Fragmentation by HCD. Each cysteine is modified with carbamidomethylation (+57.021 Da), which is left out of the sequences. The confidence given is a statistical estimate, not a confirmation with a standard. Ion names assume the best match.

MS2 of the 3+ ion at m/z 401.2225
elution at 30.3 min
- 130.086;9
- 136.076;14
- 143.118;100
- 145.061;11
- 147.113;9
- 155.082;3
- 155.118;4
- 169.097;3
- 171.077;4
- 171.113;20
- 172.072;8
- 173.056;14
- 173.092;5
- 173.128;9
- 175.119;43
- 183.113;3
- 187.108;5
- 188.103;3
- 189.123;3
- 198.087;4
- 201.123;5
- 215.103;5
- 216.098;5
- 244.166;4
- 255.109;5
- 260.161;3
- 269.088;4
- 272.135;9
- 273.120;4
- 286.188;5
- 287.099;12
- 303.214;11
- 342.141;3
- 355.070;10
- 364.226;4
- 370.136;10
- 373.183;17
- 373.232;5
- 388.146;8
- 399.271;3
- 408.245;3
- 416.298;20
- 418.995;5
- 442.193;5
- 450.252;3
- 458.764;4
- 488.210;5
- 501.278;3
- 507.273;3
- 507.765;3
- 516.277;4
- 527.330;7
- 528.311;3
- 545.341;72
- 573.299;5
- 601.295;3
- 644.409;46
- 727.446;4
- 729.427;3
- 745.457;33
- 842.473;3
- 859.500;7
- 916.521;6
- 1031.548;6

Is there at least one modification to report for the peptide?
None.

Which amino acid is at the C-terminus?
R, arginine.

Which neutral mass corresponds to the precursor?
Neutral mass: 1200.646 Da; formula: (m/z − 1.00728) × 3.

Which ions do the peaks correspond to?
a2 143.118, internal DG-CO 145.061, b2 171.113, internal GN 172.072, internal DG 173.056, internal TV-CO 173.128, y1 175.119, internal TV-H2O 183.113, internal VD-CO 187.108, internal NT-CO 188.103, internal NT-H2O 198.087, internal TV 201.123, internal VD 215.103, internal NT 216.098, internal GNT-H2O 255.109, internal GNT 273.120, y2-NH3 286.188, internal DGN 287.099, y2 303.214, y6-H2O++ 364.226, y6++ 373.232, internal DGNT 388.146, y3-NH3 399.271, y3 416.298, y8-NH3++ 450.252, y8++ 458.764, y9-H2O++ 507.273, y9-NH3++ 507.765, y9++ 516.277, y4-H2O 527.330, y4-NH3 528.311, y4 545.341, y5 644.409, y6-H2O 727.446, y6 745.457, y7-NH3 842.473, y7 859.500, y8 916.521, y9 1031.548

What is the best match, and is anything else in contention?
#1 AVDGNTVELKR [confident, 99%]

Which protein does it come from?
Heterogeneous nuclear ribonucleoprotein A0 (HNRNPA0, Q13151), residues 71 to 81.

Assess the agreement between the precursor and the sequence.
The m/z should be 401.2227 in theory, so the error is -0.5 ppm.

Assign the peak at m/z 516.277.
The peak at m/z 516.277 is y9++: the last 9 residues (DGNTVELKR), charge 2+.

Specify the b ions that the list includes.
b2.